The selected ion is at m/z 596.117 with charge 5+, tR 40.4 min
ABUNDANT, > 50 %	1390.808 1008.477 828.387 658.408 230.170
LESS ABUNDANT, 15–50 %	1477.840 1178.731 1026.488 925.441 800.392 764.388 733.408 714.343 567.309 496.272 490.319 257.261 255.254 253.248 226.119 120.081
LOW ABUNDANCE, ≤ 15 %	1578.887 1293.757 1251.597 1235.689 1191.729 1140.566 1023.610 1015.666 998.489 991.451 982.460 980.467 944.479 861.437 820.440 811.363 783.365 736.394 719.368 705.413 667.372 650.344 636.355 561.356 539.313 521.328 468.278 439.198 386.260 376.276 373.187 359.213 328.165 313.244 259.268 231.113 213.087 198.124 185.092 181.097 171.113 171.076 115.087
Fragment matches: y1 (376.276), y2 (490.319), y3 (561.356), y4 (658.408), y5 (1015.666), y6 (1178.731), y7 (1293.757), y8 (1390.808), y9 (1477.840), y10 (1578.887), b1 (359.213), b2 (496.272), b3 (567.309), b4 (714.343), b5 (828.387), b6 (925.441), b7 (1026.488), b9 (1251.597), b4-64 (650.344), b5-64 (764.388), b5-17 (811.363), b6-64 (861.437), b7-18 (1008.477), a2 (468.278), a3 (539.313), a5 (800.392), a7 (998.489), internal SP (185.092), internal PQ-28 (198.124), internal PD (213.087), internal PQ (226.119), internal PQF (373.187), internal YK(tmt) (521.328), internal DYK(tmt) (636.355), internal PDYK(tmt) (733.408), imm F (120.081), intact tag (230.170)
Best match: (tmt)-EHAM(ox)NPTPQFTSPDYK(tmt)PANK(tmt) (secure)
Mods: a TMT 6/10/11-plex tag on the N-terminus, oxidation on M4, a TMT 6/10/11-plex tag on K16 and a TMT 6/10/11-plex tag on K20
Chemical formula: C124[13C]12H209N30[15N]3O39S
Intensity explained: 75%
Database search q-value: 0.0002
Protein match: NADPH-dependent aldehyde reductase 1 (KIW84_030484, A0A9D4XPH4)
Location: 20-39
Neutral mass: 2975.549 Da
Residues the ladder does not order: P8-Q9

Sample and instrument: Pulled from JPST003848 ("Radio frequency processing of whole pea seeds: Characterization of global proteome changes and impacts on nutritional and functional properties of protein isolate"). The origin of the sample is Lathyrus oleraceus subsp. oleraceus. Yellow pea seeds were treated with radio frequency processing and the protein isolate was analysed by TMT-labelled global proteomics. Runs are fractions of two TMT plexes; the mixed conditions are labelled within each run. Conditions of this sample: material: seed protein isolate. The sample was digested using trypsin. The instrument used was Q Exactive.